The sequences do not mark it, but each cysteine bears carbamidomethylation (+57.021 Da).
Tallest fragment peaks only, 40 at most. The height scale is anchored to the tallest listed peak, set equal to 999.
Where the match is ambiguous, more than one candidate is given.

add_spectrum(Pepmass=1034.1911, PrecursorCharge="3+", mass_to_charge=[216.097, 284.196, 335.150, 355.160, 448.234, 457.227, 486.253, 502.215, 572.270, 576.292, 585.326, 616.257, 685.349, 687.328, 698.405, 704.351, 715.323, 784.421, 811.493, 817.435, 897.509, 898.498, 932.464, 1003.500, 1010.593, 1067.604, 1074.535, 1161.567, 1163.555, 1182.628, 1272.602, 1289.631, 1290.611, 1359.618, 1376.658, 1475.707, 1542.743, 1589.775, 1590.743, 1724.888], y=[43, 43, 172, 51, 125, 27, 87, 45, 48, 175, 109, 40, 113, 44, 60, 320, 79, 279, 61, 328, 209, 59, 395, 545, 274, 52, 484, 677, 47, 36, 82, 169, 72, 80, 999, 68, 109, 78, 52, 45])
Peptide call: AQKDELVLLGN[Deamidated]SLENVSQSAADIQQICR
Probability: 70%
Competing matches: AQKDELVLLGNSLEN[Deamidated]VSQSAADIQQICR (15%); AQKDELVLLGNSLENVSQSAADIQQICR isolated at M+1 (10%)
Protein match: Large ribosomal subunit protein uL6 alpha-beta domain-containing protein (BJF96_g2285, A0A2J8ETP8); Residues: 141-168; Protein's organism: Verticillium dahliae
Fragment matches (best match):
internal SQ 216.097
internal LLG 284.196
y2 335.150
y3 448.234
internal DELV 457.227
internal KDEL 486.253
b5 572.270
y4 576.292
b6 685.349
y5-NH3 687.328
y5 704.351
b7 784.421
y6 817.435
b8 897.509
y7 932.464
y8 1003.500
b9 1010.593
b10 1067.604
y9 1074.535
y10 1161.567
b11 1182.628
y11-NH3 1272.602
y11 1289.631
y12-NH3 1359.618
y12 1376.658
y14 1589.775
b16 1724.888

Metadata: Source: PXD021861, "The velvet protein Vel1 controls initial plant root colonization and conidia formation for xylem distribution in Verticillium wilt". Sample source (organism): Verticillium dahliae JR2. Sample conditions: strain: JR2; material: mycelium; medium: potato dextrose medium; time: 72 h growth; extract: GFP-Trap affinity pull-down. The protease here was trypsin. MS used: Q Exactive HF. These are deconvoluted peaks, so an ion of higher charge, the precursor included, can appear at its 1+ m/z.